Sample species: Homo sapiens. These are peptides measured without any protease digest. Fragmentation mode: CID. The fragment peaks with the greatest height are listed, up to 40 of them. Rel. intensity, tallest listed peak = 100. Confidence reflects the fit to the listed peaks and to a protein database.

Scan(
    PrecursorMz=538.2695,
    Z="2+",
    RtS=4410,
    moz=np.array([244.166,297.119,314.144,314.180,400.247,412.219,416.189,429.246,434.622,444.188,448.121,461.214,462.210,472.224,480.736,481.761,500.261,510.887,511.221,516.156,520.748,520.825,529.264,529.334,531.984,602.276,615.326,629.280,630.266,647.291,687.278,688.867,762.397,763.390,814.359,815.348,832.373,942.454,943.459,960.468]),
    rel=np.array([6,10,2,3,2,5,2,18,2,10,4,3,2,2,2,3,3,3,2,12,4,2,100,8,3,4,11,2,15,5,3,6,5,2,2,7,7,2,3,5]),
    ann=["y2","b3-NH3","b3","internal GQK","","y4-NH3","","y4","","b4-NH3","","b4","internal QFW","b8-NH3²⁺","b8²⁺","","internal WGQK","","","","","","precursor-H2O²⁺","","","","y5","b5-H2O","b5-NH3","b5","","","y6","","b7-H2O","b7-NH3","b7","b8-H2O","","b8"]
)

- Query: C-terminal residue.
  P, proline.

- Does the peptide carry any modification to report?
  Negative.

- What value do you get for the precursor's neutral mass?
  By the relation M = (m/z − 1.00728) × 2, M is 1074.524 Da.

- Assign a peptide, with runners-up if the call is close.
  QGQFWGQKP
Reliability: 0.99
Other possibilities: none

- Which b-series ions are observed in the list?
  b3, b4, b5, b7 and b8.

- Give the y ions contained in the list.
  y2, y4, y5 and y6.

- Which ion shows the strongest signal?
  The m/z 529.264 peak is precursor-H2O²⁺, meaning the whole peptide after loss of water.